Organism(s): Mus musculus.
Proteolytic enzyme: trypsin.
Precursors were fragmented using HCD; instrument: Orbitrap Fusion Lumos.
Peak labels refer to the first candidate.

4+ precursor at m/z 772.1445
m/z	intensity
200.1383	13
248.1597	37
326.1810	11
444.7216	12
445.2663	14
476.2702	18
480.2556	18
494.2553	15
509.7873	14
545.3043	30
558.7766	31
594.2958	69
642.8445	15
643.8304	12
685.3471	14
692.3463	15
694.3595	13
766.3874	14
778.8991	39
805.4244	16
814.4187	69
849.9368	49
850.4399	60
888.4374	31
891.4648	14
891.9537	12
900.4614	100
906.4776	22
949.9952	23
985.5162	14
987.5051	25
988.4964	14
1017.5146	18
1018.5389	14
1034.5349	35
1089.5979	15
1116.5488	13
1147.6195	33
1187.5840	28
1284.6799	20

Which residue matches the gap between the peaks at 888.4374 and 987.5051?
The gap amounts to 99.0677; the matching residue is valine (V) at residue mass 99.0684.

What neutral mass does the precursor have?
In daltons, 3084.549, from (m/z − 1.00728) × 4.

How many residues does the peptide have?
30 residues.

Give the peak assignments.
| m/z | ion |
|---|---|
| 248.1597 | y2 +TK |
| 476.2702 | y4 +EV |
| 692.3463 | y6 +TD |
| 805.4244 | y7 +L |
| 906.4776 | y8 +T |
| 1034.5349 | y9 +Q |
| 1147.6195 | y10 +I |
| 1284.6799 | y11 +H |
| 642.8445 | y11^2 |
| 778.8991 | y14^2 +GSQ |
| 814.4187 | y15^2 +A |
| 849.9368 | y16^2 +A |
| 900.4614 | y17^2 +T |
| 949.9952 | y18^2 +V |
| 985.5162 | y19^2 +A |
| 200.1383 | b2 +AK |
| 888.4374 | b9 |
| 444.7216 | b9^2 |
| 987.5051 | b10 +V |
| 494.2553 | b10^2 |
| 1116.5488 | b11 +E |
| 558.7766 | b11^2 |
| 1187.5840 | b12 +A |
| 594.2958 | b12^2 |
| 643.8304 | b13^2 +V |
| 694.3595 | b14^2 +T |
| 1017.5146 | y9-NH3 |
| 891.9537 | y17-NH3^2 |
| 326.1810 | b4-H3PO4 |
| 445.2663 | b10-H3PO4^2 |
| 509.7873 | b11-H3PO4^2 |
| 1089.5979 | b12-H3PO4 |
| 545.3043 | b12-H3PO4^2 |
| 685.3471 | b14-H2O^2 |
| 480.2556 | internal HIQT |
| 850.4399 | y16^2 M+1 |

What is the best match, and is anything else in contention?
AKGS[Phospho]PKPAAVEAVTAAGSQHIQTLTDEVTK
Conf.: confident, 99%

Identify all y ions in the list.
y2, y4, y6, y7, y8, y9, y10, y11, y14, y15, y16, y17, y18 and y19.

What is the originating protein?
Methionine--tRNA ligase, cytoplasmic (Mars1, Q68FL6), residues 824 to 853.

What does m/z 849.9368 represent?
Ion: y16^2. m/z: 849.9368. Corresponds to the last 16 residues (AAGSQHIQTLTDEVTK), charge 2+.